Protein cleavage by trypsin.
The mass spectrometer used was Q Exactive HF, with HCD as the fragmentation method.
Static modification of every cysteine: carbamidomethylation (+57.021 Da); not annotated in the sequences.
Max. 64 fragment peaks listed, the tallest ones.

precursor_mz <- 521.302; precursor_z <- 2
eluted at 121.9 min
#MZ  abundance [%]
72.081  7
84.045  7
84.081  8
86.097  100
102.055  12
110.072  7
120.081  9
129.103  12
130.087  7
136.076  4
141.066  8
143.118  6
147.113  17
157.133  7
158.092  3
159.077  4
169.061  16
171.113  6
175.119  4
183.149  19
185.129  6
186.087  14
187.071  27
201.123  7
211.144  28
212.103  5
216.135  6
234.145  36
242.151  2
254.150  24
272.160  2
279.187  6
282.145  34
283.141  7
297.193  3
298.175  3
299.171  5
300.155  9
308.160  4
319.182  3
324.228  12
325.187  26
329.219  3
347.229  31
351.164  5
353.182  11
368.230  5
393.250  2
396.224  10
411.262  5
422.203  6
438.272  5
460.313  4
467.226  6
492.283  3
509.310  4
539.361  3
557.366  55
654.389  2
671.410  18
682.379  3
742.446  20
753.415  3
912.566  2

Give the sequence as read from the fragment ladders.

The precursor is at m/z 521.302, its charge is 2+, and its neutral mass is 1040.589 Da.

Start at 19.018 (water plus a proton) and follow the y series from the C-terminus:
y1 147.113: +128.095 = K
y2 234.145: +87.032 = S
y3 347.229: +113.084 = L/I
y4 460.313: +113.084 = L/I
y5 557.366: +97.053 = P
y6 671.410: +114.044 = N
y7 742.446: +71.036 = A
Final y -> MH+: 299.15 = a gap that fits L/I + W (order open)

The b ions, taken from the N-terminus, build up from a proton (1.007):
b? 187.071: +186.064 = a gap that fits W, or A + D, or E + G (order open)
b? 300.155: +113.084 = L/I

Sequence with mass gaps: {186.064}LANPLLSK. L is written for L/I.

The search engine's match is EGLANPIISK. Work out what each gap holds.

EG weighs 186.064, for the gap of 186.064.
Its calculated mass is 1040.587 Da, and the precursor gives 1040.589.

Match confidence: high
Interpreted peaks:
imm L/I	86.097
y5	557.366
y2	234.145
b3-H2O	282.145
y3	347.229
int PI	211.144
b2	187.071
int NPI	325.187
y7	742.446
int PI-CO	183.149
y6	671.410
y1	147.113
b2-H2O	169.061
int AN	186.087
y1-H2O	129.103
a1	102.055
int PII	324.228
b4-H2O	353.182
int LANP	396.224
b3	300.155
imm K-NH3	84.081
int ANP	283.141
int IS	201.123
y1-NH3	130.087
imm E-H2O	84.045
int LA-CO	157.133
b5-H2O	467.226
int LA	185.129
y2-H2O	216.135
int GL-CO	143.118
int GL	171.113
y5^2	279.187
int NPII	438.272
int LAN	299.171
int PIIS	411.262
int NP	212.103
a2	159.077
y4	460.313
int AN-CO	158.092
y3-H2O	329.219
y5-H2O	539.361
a3	272.160
int GLA	242.151
y6-NH3	654.389